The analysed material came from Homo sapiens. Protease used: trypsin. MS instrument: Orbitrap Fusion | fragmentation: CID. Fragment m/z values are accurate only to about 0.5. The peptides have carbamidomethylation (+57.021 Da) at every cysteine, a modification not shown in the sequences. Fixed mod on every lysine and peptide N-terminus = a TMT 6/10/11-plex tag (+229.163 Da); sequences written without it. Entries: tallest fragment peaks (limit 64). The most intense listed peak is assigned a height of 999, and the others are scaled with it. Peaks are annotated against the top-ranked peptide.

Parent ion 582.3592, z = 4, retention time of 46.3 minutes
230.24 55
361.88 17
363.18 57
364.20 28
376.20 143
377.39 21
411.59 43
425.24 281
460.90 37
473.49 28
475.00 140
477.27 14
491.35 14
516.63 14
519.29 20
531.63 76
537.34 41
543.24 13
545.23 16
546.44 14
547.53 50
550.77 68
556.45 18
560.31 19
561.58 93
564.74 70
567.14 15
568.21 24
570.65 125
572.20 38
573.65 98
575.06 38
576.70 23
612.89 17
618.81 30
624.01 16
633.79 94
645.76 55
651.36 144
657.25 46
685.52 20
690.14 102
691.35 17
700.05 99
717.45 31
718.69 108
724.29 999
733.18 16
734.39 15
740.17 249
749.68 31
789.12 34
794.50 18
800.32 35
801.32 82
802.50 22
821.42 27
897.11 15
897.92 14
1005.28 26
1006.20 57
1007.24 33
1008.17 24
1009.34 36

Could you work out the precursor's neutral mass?
In daltons, 2325.408, from (m/z − 1.00728) × 4.

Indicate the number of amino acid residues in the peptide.
Its length is 12 residues.

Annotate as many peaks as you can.
376.20: y1, 377.39: y1 iso1, 425.24: b3++ or y3++, 475.00: b4++, 575.06: b6++, 633.79: y7++, 651.36: b11+++, 690.14: y8++, 740.17: b9++, 789.12: y10++

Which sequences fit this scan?
  YKVVLSSQDKDK (prob. 0.99)

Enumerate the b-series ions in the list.
b4, b6, b9 and b11.

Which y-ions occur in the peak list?
y1, y7, y8 and y10.

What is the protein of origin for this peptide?
BOS complex subunit NOMO1 (NOMO1, Q15155), residues 429 to 440; it is shared, with other genes numbering 2.